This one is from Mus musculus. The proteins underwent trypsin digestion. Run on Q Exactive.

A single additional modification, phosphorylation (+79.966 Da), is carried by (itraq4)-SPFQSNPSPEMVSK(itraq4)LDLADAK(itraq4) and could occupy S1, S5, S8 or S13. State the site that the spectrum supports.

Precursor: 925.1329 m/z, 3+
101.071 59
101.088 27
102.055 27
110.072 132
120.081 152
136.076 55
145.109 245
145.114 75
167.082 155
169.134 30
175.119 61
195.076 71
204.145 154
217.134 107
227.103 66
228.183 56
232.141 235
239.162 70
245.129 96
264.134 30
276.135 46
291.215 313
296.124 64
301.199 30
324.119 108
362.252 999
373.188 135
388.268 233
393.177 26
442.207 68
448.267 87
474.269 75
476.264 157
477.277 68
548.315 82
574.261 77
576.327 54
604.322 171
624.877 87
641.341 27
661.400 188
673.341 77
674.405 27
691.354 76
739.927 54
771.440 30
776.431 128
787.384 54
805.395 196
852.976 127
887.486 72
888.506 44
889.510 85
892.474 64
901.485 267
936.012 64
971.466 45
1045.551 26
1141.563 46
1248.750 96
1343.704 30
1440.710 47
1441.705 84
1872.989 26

The evidence from b5 at 691.354 and b6 at 805.395 fits S8 and not S5. Compatible with y9^2 at 624.877, y13^2 at 852.976 and y9 at 1248.750: S8. Not compatible: S13. Judged by b1 at 232.141, b4 at 604.322 and b6 at 805.395, the fit is to S8 and not to S1. The modification is assigned to S8: (itraq4)-SPFQSNPS(ph)PEMVSK(itraq4)LDLADAK(itraq4).

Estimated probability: 99%
Marked peaks: immonium Q = 101.071 | immonium E = 102.055 | immonium F = 120.081 | tag ion = 145.109 | a1 = 204.145 | internal PF-28 = 217.134 | internal PE = 227.103 | b1 = 232.141 | internal PF = 245.129 | internal FQ = 276.135 | y1 = 291.215 | a2 = 301.199 | y2 = 362.252 | internal PFQ = 373.188 | a3 = 448.267 | b3 = 476.264 | y3 = 477.277 | y4 = 548.315 | internal PFQSN = 574.261 | a4 = 576.327 | b4 = 604.322 | y9^2 = 624.877 | y5 = 661.400 | b5-18 = 673.341 | y10^2 = 674.405 | b5 = 691.354 | y11^2 = 739.927 | y6 = 776.431 | b6-18 = 787.384 | b6 = 805.395 | y13^2 = 852.976 | y14-98^2 = 887.486 | y7 = 889.510 | precursor-98^3 = 892.474 | y15-98^2 = 936.012 | b8-98 = 971.466 | y9 = 1248.750